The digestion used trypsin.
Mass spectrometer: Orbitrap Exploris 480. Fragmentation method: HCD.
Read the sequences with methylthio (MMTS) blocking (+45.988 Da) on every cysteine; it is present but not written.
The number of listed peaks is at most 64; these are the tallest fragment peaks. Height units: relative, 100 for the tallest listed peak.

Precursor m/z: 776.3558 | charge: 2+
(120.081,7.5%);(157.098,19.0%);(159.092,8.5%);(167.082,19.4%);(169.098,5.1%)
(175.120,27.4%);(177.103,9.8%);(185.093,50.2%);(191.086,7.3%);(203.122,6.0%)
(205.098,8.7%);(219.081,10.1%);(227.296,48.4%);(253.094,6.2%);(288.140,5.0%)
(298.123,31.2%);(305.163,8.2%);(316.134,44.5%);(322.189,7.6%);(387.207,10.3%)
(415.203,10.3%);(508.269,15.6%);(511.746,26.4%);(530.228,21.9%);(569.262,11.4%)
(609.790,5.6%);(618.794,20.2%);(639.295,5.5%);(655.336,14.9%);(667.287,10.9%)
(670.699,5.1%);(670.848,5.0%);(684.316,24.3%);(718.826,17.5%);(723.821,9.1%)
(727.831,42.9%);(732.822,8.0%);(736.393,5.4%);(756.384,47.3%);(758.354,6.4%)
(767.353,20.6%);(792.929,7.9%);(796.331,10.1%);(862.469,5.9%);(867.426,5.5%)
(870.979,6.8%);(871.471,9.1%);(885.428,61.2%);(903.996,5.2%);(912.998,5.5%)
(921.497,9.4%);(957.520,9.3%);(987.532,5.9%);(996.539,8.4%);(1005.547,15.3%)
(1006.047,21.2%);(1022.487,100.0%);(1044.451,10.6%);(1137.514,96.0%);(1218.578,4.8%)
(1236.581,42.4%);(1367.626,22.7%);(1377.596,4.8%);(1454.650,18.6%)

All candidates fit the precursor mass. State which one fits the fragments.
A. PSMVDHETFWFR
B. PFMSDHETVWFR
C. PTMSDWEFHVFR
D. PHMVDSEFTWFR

A, i.e. PSMVDHETFWFR. For the b and y ions, the match counts are 24 for A, 7 for B, 5 for C and 11 for D.

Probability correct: 0.99
Annotated peaks:
| m/z | ion |
|---|---|
| 1022.487 | y7 |
| 1137.514 | y8 |
| 885.428 | y6 |
| 185.093 | b2 |
| 756.384 | y5 |
| 316.134 | b3 |
| 727.831 | y11(2+) |
| 1236.581 | y9 |
| 298.123 | b3-18 |
| 175.120 | y1 |
| 511.746 | y7(2+) |
| 684.316 | y10(2+) |
| 1367.626 | y10 |
| 530.228 | b5 |
| 767.353 | precursor-18(2+) |
| 618.794 | y9(2+) |
| 167.082 | b2-18 |
| 157.098 | a2 |
| 1454.650 | y11 |
| 718.826 | y11-18(2+) |
| 508.269 | y3 |
| 655.336 | y4 |
| 569.262 | y8(2+) |
| 667.287 | b6 |
| 1044.451 | b9 |
| 387.207 | a4 |
| 415.203 | b4 |
| 219.081 | internal SM |
| 796.331 | b7 |
| 159.092 | Imm-W |
| 305.163 | y2-17 |
| 322.189 | y2 |
| 120.081 | Imm-F |
| 191.086 | internal SM-28 |
| 253.094 | internal DH |
| 609.790 | y9-18(2+) |
| 639.295 | a6 |
| 867.426 | y6-18 |
| 288.140 | a3 |
| 1218.578 | y9-18 |
| 1377.596 | b11 |